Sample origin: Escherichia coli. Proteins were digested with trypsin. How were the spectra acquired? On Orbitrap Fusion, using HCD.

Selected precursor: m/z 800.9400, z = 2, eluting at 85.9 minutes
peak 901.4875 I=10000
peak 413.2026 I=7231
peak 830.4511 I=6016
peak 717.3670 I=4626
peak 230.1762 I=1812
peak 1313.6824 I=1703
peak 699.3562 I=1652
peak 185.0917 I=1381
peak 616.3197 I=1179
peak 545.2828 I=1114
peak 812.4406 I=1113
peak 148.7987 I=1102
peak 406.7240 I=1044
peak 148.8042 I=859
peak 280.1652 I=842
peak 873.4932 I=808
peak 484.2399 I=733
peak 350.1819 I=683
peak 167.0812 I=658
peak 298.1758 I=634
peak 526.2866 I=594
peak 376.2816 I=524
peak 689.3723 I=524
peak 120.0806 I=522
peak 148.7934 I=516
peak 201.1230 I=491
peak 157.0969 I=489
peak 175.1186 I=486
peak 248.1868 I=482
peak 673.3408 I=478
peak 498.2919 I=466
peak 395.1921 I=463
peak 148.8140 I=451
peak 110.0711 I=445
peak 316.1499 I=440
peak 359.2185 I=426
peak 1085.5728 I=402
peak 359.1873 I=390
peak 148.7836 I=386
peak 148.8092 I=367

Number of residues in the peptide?
Residues: 14.

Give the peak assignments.
b1 +[TMT6plex]-E 359.2185
b3 +GE 545.2828
b4 +A 616.3197
b5 +T 717.3670
b6 +L 830.4511
b7 +A 901.4875
b9 +PS 1085.5728
b11 +LD 1313.6824
y2-H2O 157.0969
y5-H2O 498.2919
b5-H2O 699.3562
b6-H2O 812.4406
a5 689.3723
a7 873.4932
internal PS-H2O 167.0812
internal PS 185.0917
internal SL 201.1230
internal PSL-H2O 280.1652
internal PSL 298.1758
internal SLD 316.1499
internal PSLD 413.2026

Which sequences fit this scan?
[TMT6plex]-EGEATLAPSLDLVG
Probability correct: 0.99

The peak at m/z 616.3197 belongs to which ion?
The ion b4 gives the peak at m/z 616.3197; it corresponds to the first 4 residues (EGEA), charge 1+.

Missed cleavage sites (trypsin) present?
Missed cleavages: none.

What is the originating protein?
Alkyl hydroperoxide reductase C (ahpC, P0AE10), residues 172 to 185.

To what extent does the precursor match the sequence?
theoretical_mz=800.9352; error=+6.0 ppm.